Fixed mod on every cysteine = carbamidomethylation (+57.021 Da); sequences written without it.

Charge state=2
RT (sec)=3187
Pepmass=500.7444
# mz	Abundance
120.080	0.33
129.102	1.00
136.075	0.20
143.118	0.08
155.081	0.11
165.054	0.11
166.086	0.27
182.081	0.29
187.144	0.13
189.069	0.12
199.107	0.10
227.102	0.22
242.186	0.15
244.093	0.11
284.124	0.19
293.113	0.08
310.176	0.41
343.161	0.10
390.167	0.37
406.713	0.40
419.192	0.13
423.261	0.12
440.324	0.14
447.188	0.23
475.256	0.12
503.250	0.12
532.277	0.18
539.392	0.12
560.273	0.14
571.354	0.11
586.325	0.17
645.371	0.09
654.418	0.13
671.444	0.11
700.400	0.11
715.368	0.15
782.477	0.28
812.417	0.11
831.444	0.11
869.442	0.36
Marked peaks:
182.081: y1+ +Y
310.176: y2+ +K
423.261: y3+ +I
586.325: y4+ +Y
715.368: y5+ +E
812.417: y6+ +P
406.713: y6++
869.442: y7+ +G
189.069: b2+ +MG
284.124: internal-GPE
390.167: internal-PEY
447.188: internal-GPEY
503.250: internal-PEYI
136.075: imm(Y)
Peptide candidates:
1) MGPEYIKY - very high, 99%
Mass error: +0.7 ppm | Bonds covered: 7 of 7 | Taxon: Homo sapiens | Measured neutral mass: 999.474 Da | Order not shown by the fragments: none

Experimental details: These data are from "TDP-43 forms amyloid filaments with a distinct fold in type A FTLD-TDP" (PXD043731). The sample originates from Homo sapiens. Enzyme: chymotrypsin. Setup: Orbitrap Eclipse, HCD.